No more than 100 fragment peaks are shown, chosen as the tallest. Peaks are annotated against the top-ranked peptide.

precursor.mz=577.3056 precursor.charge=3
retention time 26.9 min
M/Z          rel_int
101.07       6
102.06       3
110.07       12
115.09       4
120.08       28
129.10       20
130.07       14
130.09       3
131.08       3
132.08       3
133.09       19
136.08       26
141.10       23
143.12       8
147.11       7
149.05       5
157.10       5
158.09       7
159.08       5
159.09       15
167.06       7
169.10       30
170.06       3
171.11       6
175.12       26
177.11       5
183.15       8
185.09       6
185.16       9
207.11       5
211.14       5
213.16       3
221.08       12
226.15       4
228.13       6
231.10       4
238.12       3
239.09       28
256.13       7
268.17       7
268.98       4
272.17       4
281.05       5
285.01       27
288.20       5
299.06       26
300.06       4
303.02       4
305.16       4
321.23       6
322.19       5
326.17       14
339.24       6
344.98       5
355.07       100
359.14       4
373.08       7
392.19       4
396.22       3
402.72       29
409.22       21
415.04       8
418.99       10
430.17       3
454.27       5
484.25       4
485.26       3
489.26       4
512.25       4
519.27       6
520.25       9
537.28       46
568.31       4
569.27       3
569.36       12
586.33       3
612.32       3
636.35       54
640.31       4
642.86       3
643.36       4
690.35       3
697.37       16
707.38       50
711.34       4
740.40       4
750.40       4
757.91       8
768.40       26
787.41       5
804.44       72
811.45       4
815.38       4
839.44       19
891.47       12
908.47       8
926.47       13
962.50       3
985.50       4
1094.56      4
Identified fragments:
175.12,y1 +R
322.19,y2 +F
409.22,y3 +S
537.28,y4 +Q
636.35,y5 +V
707.38,y6 +A
804.44,y7 +P
402.72,y7(2+)
891.47,y8 +S
962.50,y9 +A
226.15,b2 +KP
339.24,b3 +I
454.27,b4 +D
697.37,b6 +WG
768.40,b7 +A
839.44,b8 +A
926.47,b9 +S
1094.56,b11 +PA
158.09,y1-NH3
305.16,y2-NH3
392.19,y3-NH3
519.27,y4-H2O
520.25,y4-NH3
690.35,y6-NH3
787.41,y7-NH3
321.23,b3-H2O
750.40,b7-H2O
908.47,b9-H2O
811.45,a8
131.08,AS-CO internal
141.10,PA-CO internal
143.12,AV-CO internal
157.10,SP-CO internal
159.08,AS internal
169.10,PA internal
171.11,AV internal
183.15,PI-CO internal
185.09,SP internal
211.14,PI internal
228.13,VQ internal
238.12,ASP-H2O internal
256.13,ASP internal
268.17,PAV internal
326.17,PID internal
359.14,DWG internal
396.22,PAVQ internal
430.17,DWGA internal
512.25,PIDW internal
569.27,PIDWG internal
640.31,PIDWGA internal
101.07,immonium Q
120.08,immonium F
159.09,immonium W
Proposed sequence: KPIDWGAASPAVQSFR
Confidence: 0.99
Mods: none
Monoisotopic mass: 1728.8948 Da
Precursor mass error: +0.1 ppm
Matched intensity: 59%
Backbone bonds with an ion: 13 of 15
Protein match: Gamma-crystallin S (CRYGS, P22914)
Protein positions: 159-174
Organism: Homo sapiens
Neutral mass: 1728.895 Da
Order taken from the database: K1-P2, W5-G6

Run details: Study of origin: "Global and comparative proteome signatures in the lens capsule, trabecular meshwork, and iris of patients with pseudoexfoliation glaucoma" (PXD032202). The sample is from Homo sapiens. Tissue lysed in guanidine-HCl, reduced with TCEP, alkylated with iodoacetamide, trypsin digested, C18 cleanup; EASY-nLC 1000 nanoLC (90 min gradient) on Q Exactive, top10 HCD DDA, label-free. Sample conditions: clinical group: pseudoexfoliation glaucoma. Digest: trypsin. Fragment spectra were generated by HCD and measured on Q Exactive.